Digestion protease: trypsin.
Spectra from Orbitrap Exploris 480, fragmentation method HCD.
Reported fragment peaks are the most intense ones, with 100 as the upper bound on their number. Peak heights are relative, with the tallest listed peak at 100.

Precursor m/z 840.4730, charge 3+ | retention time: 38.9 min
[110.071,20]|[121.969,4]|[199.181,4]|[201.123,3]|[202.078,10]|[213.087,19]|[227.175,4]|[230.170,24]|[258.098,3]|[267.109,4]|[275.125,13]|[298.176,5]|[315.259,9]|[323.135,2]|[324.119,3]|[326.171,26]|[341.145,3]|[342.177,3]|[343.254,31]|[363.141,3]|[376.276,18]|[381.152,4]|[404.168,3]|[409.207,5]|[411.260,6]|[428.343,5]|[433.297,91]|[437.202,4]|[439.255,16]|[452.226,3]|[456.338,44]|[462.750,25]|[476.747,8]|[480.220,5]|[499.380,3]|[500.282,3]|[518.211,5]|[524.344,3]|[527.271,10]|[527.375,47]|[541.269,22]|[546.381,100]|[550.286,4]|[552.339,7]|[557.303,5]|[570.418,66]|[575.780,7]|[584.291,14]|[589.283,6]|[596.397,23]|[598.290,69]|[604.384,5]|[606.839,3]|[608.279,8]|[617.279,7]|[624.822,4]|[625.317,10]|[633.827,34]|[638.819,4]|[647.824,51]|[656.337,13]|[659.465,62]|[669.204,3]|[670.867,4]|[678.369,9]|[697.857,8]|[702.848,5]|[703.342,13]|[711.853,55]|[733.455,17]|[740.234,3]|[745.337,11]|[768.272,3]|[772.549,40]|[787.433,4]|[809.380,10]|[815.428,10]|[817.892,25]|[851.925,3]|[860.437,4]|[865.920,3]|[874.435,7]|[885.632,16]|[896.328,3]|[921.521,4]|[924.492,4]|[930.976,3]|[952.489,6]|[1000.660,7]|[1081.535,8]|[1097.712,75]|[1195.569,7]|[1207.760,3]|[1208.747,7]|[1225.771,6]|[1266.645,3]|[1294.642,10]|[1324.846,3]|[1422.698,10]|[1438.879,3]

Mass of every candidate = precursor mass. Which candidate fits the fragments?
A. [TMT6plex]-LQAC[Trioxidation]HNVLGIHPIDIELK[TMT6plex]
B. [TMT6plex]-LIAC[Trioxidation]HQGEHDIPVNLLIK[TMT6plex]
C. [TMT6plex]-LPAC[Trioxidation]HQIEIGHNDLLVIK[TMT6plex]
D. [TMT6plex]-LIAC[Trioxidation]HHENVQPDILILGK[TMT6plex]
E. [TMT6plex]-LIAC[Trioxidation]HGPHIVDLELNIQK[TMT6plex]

[TMT6plex]-LIAC[Trioxidation]HHENVQPDILILGK[TMT6plex], option D.

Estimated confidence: 90%
Peak labels: y1 (376.276), y2 (433.297), y3 (546.381), y4 (659.465), y5 (772.549), y6 (885.632), y7 (1000.660), y8 (1097.712), y9 (1225.771), y10 (1324.846), y11 (1438.879), y14(2+) (921.521), b1 (343.254), b2 (456.338), b3 (527.375), b4 (678.369), b5 (815.428), b6 (952.489), b6(2+) (476.747), b7 (1081.535), b7(2+) (541.269), b8 (1195.569), b8(2+) (598.290), b9 (1294.642), b9(2+) (647.824), b10 (1422.698), b10(2+) (711.853), b12(2+) (817.892), b13(2+) (874.435), b14(2+) (930.976), y9-H2O (1207.760), y9-NH3 (1208.747), y9-H2O(2+) (604.384), b8-H2O(2+) (589.283), b9-H2O(2+) (638.819), b10-H2O(2+) (702.848), b10-NH3(2+) (703.342), b12-NH3(2+) (809.380), b13-NH3(2+) (865.920), a1 (315.259), a2 (428.343), a3 (499.380), a5 (787.433), a6 (924.492), a9 (1266.645), int IL-CO (199.181), int PD (213.087), int IL (227.175), int HE (267.109), int HH (275.125), int PDI (326.171), int QPD (341.145), int NVQ (342.177), int HEN-H2O (363.141), int HEN (381.152), int HHE (404.168), int PDIL (439.255), int HENV (480.220), int HHEN (518.211), int PDILI (552.339), immonium H (110.071), whole tag (230.170)